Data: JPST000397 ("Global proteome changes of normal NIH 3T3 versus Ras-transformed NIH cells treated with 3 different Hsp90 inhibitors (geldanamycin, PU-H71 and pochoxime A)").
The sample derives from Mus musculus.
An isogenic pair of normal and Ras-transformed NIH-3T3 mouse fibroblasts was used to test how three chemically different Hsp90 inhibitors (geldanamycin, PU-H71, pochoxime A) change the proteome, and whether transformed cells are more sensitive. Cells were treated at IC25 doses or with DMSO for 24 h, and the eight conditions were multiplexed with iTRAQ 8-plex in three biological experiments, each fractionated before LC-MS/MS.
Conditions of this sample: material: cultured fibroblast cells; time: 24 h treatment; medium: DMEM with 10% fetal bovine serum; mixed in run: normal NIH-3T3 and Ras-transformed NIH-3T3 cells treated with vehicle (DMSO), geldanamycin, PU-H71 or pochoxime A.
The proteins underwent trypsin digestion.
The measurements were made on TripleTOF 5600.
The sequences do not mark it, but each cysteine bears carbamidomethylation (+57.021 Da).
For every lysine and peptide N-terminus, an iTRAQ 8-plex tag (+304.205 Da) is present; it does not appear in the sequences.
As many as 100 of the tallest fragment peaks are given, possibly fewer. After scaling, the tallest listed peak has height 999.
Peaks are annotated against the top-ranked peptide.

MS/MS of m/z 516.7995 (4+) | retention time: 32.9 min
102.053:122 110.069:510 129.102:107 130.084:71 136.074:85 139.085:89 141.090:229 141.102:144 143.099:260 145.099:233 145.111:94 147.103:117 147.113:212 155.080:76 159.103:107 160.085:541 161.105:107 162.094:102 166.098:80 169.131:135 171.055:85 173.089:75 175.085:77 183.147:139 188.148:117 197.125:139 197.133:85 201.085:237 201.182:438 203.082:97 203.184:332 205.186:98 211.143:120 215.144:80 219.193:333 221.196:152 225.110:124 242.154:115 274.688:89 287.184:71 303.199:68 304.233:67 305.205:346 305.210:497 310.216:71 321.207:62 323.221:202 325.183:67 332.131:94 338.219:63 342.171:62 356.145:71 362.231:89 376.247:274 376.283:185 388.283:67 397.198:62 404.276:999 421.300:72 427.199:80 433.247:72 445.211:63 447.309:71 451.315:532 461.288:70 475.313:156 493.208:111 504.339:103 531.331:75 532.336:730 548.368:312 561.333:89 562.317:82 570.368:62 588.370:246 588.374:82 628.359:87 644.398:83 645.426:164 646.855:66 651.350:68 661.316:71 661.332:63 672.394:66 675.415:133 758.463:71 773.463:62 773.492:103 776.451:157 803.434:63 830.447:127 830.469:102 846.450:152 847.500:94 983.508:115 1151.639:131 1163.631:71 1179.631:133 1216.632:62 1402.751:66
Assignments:
y1 451.32
y2 588.37
y3 675.42
y4 776.45
y5 847.50
b1 404.28
b2 532.34
b3 645.43
b4 773.49
y5-NH3 830.47
y10-NH3 1402.75
a1 376.28
a2 504.34
int(MAEL) 445.21
imm. E 102.05
imm. H 110.07
whole tag 305.21
Call: VQLQMAELATSHK - high
Molecular formula: C76[13C]14H154N24[15N]2O26S
Share of listed intensity explained: 31%
Bond coverage: 9 of 12
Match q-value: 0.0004
Species: Mus musculus
Neutral mass: 2063.169 Da
Order taken from the database: M5-L8